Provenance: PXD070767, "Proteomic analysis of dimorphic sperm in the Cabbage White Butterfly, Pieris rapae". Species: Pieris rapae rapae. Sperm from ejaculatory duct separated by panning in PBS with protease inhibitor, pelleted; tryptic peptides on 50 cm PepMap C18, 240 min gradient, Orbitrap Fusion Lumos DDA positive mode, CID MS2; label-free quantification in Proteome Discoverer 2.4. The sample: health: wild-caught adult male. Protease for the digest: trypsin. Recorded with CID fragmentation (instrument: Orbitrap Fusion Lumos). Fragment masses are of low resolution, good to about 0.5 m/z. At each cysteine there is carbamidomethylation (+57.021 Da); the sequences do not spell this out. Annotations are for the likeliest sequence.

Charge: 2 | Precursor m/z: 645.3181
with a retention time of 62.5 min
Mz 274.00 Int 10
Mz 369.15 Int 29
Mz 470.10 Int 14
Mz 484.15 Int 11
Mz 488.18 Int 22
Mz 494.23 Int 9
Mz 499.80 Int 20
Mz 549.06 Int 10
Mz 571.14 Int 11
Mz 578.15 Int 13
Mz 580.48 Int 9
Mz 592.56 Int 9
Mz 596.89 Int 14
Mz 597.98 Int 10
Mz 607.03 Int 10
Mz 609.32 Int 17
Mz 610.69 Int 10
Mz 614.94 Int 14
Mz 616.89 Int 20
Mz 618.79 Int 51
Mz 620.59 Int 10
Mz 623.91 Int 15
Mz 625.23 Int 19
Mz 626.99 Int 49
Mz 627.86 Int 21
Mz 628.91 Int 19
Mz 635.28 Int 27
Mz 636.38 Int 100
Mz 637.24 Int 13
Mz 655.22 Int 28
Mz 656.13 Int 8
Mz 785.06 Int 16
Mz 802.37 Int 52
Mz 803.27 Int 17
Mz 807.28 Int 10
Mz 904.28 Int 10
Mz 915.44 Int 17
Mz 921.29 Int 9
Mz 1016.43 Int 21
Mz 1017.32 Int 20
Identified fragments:
369.15 → y3
655.22 → y6
802.37 → y7
915.44 → y8
1016.43 → y9
274.00 → b2
488.18 → b4
635.28 → b5
807.28 → b7
921.29 → b8
470.10 → b4-H2O
904.28 → b8-NH3
636.38 → parent-H2O^2
656.13 → y6 isotope
803.27 → y7 isotope
Sequence: ICTIFGDNPPR
Posterior probability: 99%
Next best: nothing close
Share of listed intensity explained: 47%
Measured neutral mass: 1288.622 Da